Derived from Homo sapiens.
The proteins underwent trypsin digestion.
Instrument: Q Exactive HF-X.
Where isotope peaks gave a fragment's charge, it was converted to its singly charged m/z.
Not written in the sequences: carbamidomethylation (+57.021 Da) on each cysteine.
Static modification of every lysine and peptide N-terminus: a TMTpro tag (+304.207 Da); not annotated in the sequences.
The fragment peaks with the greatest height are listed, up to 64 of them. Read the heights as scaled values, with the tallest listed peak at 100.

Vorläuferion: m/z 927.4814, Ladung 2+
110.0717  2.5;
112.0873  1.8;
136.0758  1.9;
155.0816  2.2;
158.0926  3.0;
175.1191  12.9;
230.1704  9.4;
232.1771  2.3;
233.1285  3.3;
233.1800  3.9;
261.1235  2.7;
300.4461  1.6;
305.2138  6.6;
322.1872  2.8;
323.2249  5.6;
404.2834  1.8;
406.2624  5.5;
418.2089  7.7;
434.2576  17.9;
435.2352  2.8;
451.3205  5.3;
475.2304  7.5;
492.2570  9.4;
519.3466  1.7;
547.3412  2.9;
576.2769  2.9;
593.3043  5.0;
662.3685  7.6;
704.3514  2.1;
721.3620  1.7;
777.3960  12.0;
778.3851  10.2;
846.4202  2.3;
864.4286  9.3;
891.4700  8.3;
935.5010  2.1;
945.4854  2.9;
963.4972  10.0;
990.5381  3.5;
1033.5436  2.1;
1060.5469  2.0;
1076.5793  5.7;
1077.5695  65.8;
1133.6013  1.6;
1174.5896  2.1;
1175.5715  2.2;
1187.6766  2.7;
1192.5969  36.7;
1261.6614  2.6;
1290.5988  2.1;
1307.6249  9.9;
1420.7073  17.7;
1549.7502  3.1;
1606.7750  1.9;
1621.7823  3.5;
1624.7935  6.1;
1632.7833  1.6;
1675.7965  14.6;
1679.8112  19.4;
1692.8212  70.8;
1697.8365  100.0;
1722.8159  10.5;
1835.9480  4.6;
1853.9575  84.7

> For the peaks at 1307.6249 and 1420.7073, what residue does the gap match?
The spacing comes out at 113.0824. That corresponds to leucine or isoleucine (L/I), residue mass 113.0841.

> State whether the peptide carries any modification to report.
Nope.

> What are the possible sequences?
EIDDSVLGQTGPYR
Estimated confidence: high

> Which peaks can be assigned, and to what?
m/z 175.1191: y1
m/z 435.2352: y3
m/z 492.2570: y4
m/z 593.3043: y5
m/z 721.3620: y6
m/z 778.3851: y7
m/z 891.4700: y8
m/z 990.5381: y9
m/z 1077.5695: y10
m/z 1192.5969: y11
m/z 1307.6249: y12
m/z 1420.7073: y13
m/z 434.2576: b1
m/z 547.3412: b2
m/z 662.3685: b3
m/z 777.3960: b4
m/z 864.4286: b5
m/z 963.4972: b6
m/z 1076.5793: b7
m/z 1133.6013: b8
m/z 1261.6614: b9
m/z 158.0926: y1-NH3
m/z 418.2089: y3-NH3
m/z 475.2304: y4-NH3
m/z 576.2769: y5-NH3
m/z 1060.5469: y10-NH3
m/z 1174.5896: y11-H2O
m/z 1175.5715: y11-NH3
m/z 1290.5988: y12-NH3
m/z 846.4202: b5-H2O
m/z 945.4854: b6-H2O
m/z 406.2624: a1
m/z 519.3466: a2
m/z 935.5010: a6
m/z 1853.9575: precursor
m/z 155.0816: internal GP
m/z 233.1285: internal PY-CO
m/z 261.1235: internal PY
m/z 112.0873: imm R-NH3
m/z 136.0758: imm Y
m/z 305.2138: whole tag

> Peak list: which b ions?
b1, b2, b3, b4, b5, b6, b7, b8 and b9.

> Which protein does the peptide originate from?
Mitochondrial import inner membrane translocase subunit TIM44 (TIMM44, O43615), residues 189 to 202.

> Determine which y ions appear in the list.
y1, y3, y4, y5, y6, y7, y8, y9, y10, y11, y12 and y13.